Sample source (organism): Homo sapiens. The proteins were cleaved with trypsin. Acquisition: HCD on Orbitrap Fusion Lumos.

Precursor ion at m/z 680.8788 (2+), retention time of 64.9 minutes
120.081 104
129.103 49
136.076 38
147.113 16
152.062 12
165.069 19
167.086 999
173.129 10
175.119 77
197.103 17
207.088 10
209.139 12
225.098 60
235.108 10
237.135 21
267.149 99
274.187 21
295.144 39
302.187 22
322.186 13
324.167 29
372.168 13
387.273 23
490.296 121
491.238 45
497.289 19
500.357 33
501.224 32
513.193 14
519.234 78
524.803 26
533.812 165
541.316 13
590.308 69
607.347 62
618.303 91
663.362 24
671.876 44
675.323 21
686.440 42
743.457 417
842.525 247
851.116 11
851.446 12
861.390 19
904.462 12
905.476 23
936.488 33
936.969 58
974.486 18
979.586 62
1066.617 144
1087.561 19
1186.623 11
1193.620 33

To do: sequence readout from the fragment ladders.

The neutral mass is 1359.743 Da for the 2+ precursor at m/z 680.8788.

y ions: C-terminus first, starting mass water plus a proton (19.018):
y1 175.119: +156.101 = R
y2 274.187: +99.068 = V
y3 387.273: +113.086 = L/I
y4 500.357: +113.084 = L/I
y5 686.440: +186.083 = W
y6 743.457: +57.017 = G
y7 842.525: +99.068 = V
y8 979.586: +137.061 = H
y9 1066.617: +87.031 = S
Last y ion to whole peptide (MH+): 294.13 = maybe F + F

From a start of one proton (1.007), the b ions read from the N-terminal end:
b2 295.144: +294.137 = maybe F + F
b4 519.234: +224.090 = a gap that fits H + S (order open)
b5 618.303: +99.069 = V
b6 675.323: +57.020 = G
b8 974.486: +299.163 = a gap that fits L/I + W (order open)
MH+ less water exceeds the last b ion by 368.25, corresponding to a gap (residues unknown)

Together the steps give (294.137 Da)SHVGWLLVR, with each open stretch written as its mass. Each L may be isoleucine.

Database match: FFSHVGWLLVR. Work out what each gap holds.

Gap 294.137 -> FF (294.137)
Calculated mass 1359.745 Da; observed 1359.743 Da.

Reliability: 0.99
Fragment assignments: [(175.119, "y1+"), (274.187, "y2+"), (387.273, "y3+"), (500.357, "y4+"), (686.440, "y5+"), (743.457, "y6+"), (842.525, "y7+"), (979.586, "y8+"), (490.296, "y8++"), (1066.617, "y9+"), (533.812, "y9++"), (607.347, "y10++"), (295.144, "b2+"), (519.234, "b4+"), (618.303, "b5+"), (675.323, "b6+"), (974.486, "b8+"), (524.803, "y9-H2O++"), (501.224, "b4-H2O+"), (267.149, "a2+"), (491.238, "a4+"), (590.308, "a5+"), (671.876, "parent-H2O++"), (197.103, "int(SH-CO)"), (207.088, "int(SH-H2O)"), (209.139, "int(HV-CO)"), (225.098, "int(SH)"), (235.108, "int(FS)"), (237.135, "int(HV)"), (324.167, "int(SHV)"), (372.168, "int(FSH)"), (120.081, "imm(F)")]